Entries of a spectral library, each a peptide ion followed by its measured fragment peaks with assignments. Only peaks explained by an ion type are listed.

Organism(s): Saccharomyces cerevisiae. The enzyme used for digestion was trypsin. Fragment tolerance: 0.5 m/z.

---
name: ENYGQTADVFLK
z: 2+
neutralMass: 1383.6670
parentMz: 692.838
mz_array: [216.1,226.1,260.2,389.2,407.2,407.3,446.2,506.4,571.3,574.3,621.4,622.4,675.3,793.5,794.5,921.5,922.5,978.6,979.6]
intensity_array: [14,14,18,27,50,83,31,26,43,21,45,18,18,100,43,32,18,74,26]
assignment: ["a2","b2-18","y2","b3-18","b3","y3","b4-18","y4","y10^2+","b5-18","y5","y5 iso1","b6-18","y7","y7 iso1","y8","y8 iso1","y9","y9 iso1"]
Confidence: 99%

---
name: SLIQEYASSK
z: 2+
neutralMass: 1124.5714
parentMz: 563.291
mz_array: [314.2,321.2,392.3,393.3,406.7,425.3,442.3,463.3,519.8,555.3,556.3,571.3,666.3,684.4,685.4,794.4,795.4,796.4,812.4,813.4,925.5,926.5]
intensity_array: [9,20,12,3,6,4,6,32,6,33,13,5,6,64,23,10,39,10,100,37,53,25]
assignment: ["b3","y3","y4","y4 iso1","y7^2+","b4-17","b4","y8^2+","y9^2+","y5","y5 iso1","b5","y6-18","y6","y6 iso1","y7-18","y7-17","y7-17 iso1","y7","y7 iso1","y8","y8 iso1"]
Confidence: 99%